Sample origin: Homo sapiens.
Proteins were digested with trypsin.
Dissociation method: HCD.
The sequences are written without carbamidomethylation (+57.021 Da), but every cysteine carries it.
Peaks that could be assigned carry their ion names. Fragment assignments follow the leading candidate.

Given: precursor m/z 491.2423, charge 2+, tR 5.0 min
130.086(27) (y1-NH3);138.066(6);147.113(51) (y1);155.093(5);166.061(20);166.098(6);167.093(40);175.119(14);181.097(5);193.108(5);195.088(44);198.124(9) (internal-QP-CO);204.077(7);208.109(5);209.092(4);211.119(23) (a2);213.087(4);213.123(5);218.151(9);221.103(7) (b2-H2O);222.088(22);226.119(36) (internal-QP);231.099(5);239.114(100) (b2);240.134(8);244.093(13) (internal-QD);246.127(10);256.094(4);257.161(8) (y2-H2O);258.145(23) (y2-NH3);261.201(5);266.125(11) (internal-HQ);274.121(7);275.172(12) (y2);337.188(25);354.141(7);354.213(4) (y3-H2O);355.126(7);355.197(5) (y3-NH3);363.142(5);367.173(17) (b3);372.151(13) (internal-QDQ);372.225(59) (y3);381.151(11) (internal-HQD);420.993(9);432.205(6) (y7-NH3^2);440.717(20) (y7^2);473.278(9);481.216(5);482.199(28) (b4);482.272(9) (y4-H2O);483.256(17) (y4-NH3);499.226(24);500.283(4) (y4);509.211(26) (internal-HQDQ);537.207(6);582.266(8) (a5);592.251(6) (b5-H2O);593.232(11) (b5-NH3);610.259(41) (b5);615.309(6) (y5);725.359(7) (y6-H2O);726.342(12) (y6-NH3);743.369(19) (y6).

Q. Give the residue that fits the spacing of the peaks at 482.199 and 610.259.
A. Between the peaks lies a gap of 128.060, matching glutamine (Q), for which the residue mass is 128.059.

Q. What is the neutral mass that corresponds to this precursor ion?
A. The neutral mass is 980.470 Da, from (m/z − 1.00728) × 2.

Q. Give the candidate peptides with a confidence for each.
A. THQDQPQK
Certainty: very strong
Close rivals: none